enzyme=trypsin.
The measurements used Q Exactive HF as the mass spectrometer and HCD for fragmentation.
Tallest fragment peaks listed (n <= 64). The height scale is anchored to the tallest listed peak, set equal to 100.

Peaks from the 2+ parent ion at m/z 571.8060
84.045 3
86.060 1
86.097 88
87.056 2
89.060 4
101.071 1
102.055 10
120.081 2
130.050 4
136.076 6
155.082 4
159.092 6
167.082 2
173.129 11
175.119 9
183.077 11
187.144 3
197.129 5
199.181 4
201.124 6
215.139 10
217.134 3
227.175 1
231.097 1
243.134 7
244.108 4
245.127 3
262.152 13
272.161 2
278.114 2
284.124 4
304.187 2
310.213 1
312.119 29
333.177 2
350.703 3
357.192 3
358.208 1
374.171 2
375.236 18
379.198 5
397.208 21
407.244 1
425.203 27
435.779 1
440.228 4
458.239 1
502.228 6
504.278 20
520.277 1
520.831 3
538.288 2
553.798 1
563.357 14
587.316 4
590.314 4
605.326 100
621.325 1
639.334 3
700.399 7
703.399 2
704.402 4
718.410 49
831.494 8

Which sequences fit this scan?
#1 [-17.0265]-QAELLTELSR | firm

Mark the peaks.
175.12 (y1 +R) | 262.15 (y2 +S) | 375.24 (y3 +L) | 504.28 (y4 +E) | 605.33 (y5 +T) | 718.41 (y6 +L) | 831.49 (y7 +L) | 183.08 (b2 +[-17.0265]-QA) | 312.12 (b3 +E) | 425.20 (b4 +L) | 538.29 (b5 +L) | 639.33 (b6 +T) | 245.13 (y2-NH3) | 358.21 (y3-NH3) | 587.32 (y5-H2O) | 700.40 (y6-H2O) | 350.70 (y6-H2O^2) | 407.24 (y7-H2O^2) | 520.28 (b5-H2O) | 621.33 (b6-H2O) | 84.05 (a1) | 155.08 (a2) | 284.12 (a3) | 397.21 (a4) | 187.14 (internal LT-CO) | 197.13 (internal LT-H2O) | 199.18 (internal LL-CO) | 215.14 (internal LT) | 227.18 (internal LL) | 231.10 (internal TE) | 243.13 (internal EL) | 86.10 (immonium L/I) | 101.07 (immonium Q) | 102.06 (immonium E)
Further peaks fit a co-eluting peptide: SLASSIVYNALASVGEK (3+, m/z 570.31): 201.12 (b2) | 272.16 (b3) | 333.18 (y3) | 590.31 (y6) | 703.40 (y7)